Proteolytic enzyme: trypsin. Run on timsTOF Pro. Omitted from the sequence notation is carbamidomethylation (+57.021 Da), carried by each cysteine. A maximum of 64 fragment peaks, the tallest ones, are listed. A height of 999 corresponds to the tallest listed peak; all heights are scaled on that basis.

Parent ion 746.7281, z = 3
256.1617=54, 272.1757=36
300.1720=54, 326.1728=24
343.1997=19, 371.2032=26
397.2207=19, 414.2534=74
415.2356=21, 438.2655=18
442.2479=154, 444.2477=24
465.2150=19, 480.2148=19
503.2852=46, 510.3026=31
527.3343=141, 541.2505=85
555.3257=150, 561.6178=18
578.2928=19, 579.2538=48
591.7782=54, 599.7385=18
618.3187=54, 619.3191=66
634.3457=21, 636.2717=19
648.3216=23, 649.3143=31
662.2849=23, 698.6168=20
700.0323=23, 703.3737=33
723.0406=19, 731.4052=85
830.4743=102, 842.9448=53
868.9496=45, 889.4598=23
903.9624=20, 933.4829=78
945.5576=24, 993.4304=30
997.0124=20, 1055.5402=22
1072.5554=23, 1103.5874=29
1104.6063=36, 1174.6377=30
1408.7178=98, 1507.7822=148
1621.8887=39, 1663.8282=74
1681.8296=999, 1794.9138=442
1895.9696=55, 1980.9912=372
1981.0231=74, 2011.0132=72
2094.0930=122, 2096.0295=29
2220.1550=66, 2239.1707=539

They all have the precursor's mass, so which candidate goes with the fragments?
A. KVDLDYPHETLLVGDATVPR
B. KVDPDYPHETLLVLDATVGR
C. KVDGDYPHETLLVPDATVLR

Answer: B (KVDPDYPHETLLVLDATVGR). Per candidate, the matched b and y ions number 5 for A, 14 for B and 4 for C.

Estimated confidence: very high
Annotation: 503.29: y5 | 618.32: y6 | 731.41: y7 | 830.47: y8 | 1895.97: y17 | 2011.01: y18 | 1055.54: y19(2+) | 343.20: b3 | 541.25: b9(2+) | 591.78: b10(2+) | 648.32: b11(2+) | 1408.72: b12 | 1507.78: b13 | 903.96: b16(2+) | 414.25: y4-H2O | 415.24: y4-NH3 | 997.01: y18-H2O(2+) | 326.17: b3-NH3
Another precursor seems to contribute: AALWLPGTDHAGIATQMVVER (3+, m/z 746.06): 442.25: b4 | 555.33: b5 | 933.48: y8 | 1103.59: y10 | 1681.83: y16 | 1794.91: y17 | 1980.99: y18 | 2094.09: y19